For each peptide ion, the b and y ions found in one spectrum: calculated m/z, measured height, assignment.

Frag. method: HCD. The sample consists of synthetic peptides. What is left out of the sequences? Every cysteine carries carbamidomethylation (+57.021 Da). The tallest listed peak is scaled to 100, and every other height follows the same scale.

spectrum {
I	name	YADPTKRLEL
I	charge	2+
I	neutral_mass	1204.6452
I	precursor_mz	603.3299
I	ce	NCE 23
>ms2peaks
132.102 (27) [y1+], 235.108 (15) [b2+], 350.135 (40) [b3+], 428.766 (100) [y7++], 486.280 (78) [y8++], 521.798 (26) [y9++], 537.783 (91) [b9++], 658.425 (6) [y5+], 759.472 (5) [y6+], 832.431 (6) [b7+],
856.525 (65) [y7+], 971.552 (19) [y8+]
}

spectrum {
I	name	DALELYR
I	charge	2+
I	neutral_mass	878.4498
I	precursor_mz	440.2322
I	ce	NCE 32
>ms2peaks
175.119 (27) [y1+], 187.071 (39) [b2+], 300.155 (7) [b3+], 338.182 (18) [y2+], 347.200 (1) [y5++], 429.198 (1) [b4+], 451.266 (65) [y3+], 580.309 (100) [y4+], 693.393 (52) [y5+], 764.430 (1) [y6+]
}

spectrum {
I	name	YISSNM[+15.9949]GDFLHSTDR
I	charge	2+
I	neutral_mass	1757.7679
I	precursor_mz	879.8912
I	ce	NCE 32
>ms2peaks
175.119 (57) [y1+], 277.155 (50) [b2+], 290.146 (12) [y2+], 364.187 (11) [b3+], 391.194 (25) [y3+], 478.226 (99) [y4+], 524.246 (10) [y9++], 597.764 (15) [y10++], 615.284 (100) [y5+], 654.786 (13) [y11++],
698.302 (21) [y12++], 728.369 (35) [y6+], 741.818 (50) [y13++], 875.437 (63) [y7+], 990.464 (18) [y8+], 1047.485 (67) [y9+], 1194.521 (16) [y10+], 1395.596 (10) [y12+], 1482.628 (27) [y13+]
}

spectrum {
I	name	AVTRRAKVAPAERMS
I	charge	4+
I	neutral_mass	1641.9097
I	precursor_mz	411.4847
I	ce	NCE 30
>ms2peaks
106.050 (5) [y1+], 171.113 (3) [b2+], 237.090 (2) [y2+], 292.685 (2) [b5++], 294.859 (1) [b8+++], 318.538 (12) [b9+++], 345.666 (38) [y6++], 350.889 (40) [b10+++], 374.568 (12) [b11+++], 392.251 (18) [b7++],
393.191 (16) [y3+], 405.892 (1) [y11+++], 441.785 (20) [b8++], 469.616 (21) [b13+++], 477.304 (100) [b9++], 491.609 (1) [y13+++], 522.234 (59) [y4+], 524.631 (2) [y14+++], 593.271 (75) [y5+], 625.870 (2) [b12++],
690.324 (27) [y6+], 761.361 (2) [y7+]
}

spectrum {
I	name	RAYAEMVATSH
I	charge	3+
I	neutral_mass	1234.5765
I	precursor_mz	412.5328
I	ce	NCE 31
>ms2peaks
156.077 (100) [y1+], 243.109 (17) [y2+], 344.156 (9) [y3+], 391.209 (5) [b3+], 415.194 (24) [y4+], 462.246 (16) [b4+], 514.262 (9) [y5+], 591.289 (43) [b5+], 645.302 (3) [y6+], 722.329 (20) [b6+],
821.397 (1) [b7+]
}

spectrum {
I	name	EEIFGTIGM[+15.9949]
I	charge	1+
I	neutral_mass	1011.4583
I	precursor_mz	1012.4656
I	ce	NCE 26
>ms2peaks
166.053 (6) [y1+], 223.075 (28) [y2+], 259.092 (9) [b2+], 336.159 (30) [y3+], 372.177 (24) [b3+], 437.206 (20) [y4+], 494.228 (41) [y5+], 519.245 (9) [b4+], 576.266 (8) [b5+], 641.296 (100) [y6+],
677.314 (52) [b6+], 754.380 (38) [y7+], 790.398 (28) [b7+], 847.420 (11) [b8+], 883.423 (1) [y8+]
}

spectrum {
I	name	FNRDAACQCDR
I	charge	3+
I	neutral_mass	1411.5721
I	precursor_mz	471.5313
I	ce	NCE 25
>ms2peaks
175.119 (11) [y1+], 225.592 (1) [y3++], 262.119 (3) [b2+], 267.127 (3) [b4++], 289.621 (4) [y4++], 290.146 (10) [y2+], 302.646 (12) [b5++], 338.164 (15) [b6++], 369.637 (45) [y5++], 405.155 (7) [y6++],
418.179 (13) [b7++], 450.177 (74) [y3+], 482.209 (6) [b8++], 533.247 (9) [b4+], 562.224 (6) [b9++], 576.238 (14) [y9++], 578.235 (100) [y4+], 604.284 (37) [b5+], 633.259 (42) [y10++], 675.321 (86) [b6+],
738.266 (66) [y5+], 809.303 (8) [y6+], 835.352 (16) [b7+], 963.410 (3) [b8+]
}

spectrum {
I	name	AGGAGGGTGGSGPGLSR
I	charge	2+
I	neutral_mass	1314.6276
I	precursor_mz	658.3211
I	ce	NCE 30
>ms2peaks
129.066 (10) [b2+], 175.119 (13) [y1+], 186.087 (50) [b3+], 257.124 (24) [b4+], 262.151 (32) [y2+], 314.146 (17) [b5+], 371.167 (14) [b6+], 375.235 (4) [y3+], 428.189 (6) [b7+], 432.257 (5) [y4+],
444.730 (5) [y10++], 501.752 (3) [y12++], 529.237 (4) [b8+], 529.309 (27) [y5+], 565.781 (13) [y14++], 586.331 (38) [y6+], 594.292 (21) [y15++], 622.803 (12) [y16++], 673.363 (29) [y7+], 730.384 (39) [y8+],
787.406 (100) [y9+], 888.453 (43) [y10+], 945.475 (52) [y11+], 1002.496 (52) [y12+], 1059.518 (83) [y13+]
}

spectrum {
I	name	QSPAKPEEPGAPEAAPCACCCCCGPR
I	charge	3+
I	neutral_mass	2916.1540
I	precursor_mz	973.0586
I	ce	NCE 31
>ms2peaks
175.119 (2) [y1+], 216.098 (10) [b2+], 272.172 (5) [y2+], 329.193 (11) [y3+], 489.224 (6) [y4+], 512.283 (3) [b5+], 546.770 (5) [b11++], 565.177 (4) [y8++], 595.296 (4) [b12++], 649.254 (6) [y5+],
659.817 (5) [b13++], 680.711 (7) [y10++], 695.336 (3) [b14++], 729.237 (100) [y11++], 730.854 (3) [b15++], 738.378 (2) [b7+], 764.756 (12) [y12++], 809.285 (8) [y6+], 867.421 (10) [b8+], 913.322 (9) [y15++],
964.473 (4) [b9+], 969.316 (16) [y7+], 1021.495 (3) [b10+], 1092.532 (29) [b11+], 1129.346 (17) [y8+], 1200.384 (22) [y9+], 1360.414 (12) [y10+], 1389.664 (3) [b14+], 1457.467 (90) [y11+], 1528.504 (10) [y12+],
1599.541 (3) [y13+], 1825.636 (4) [y15+]
}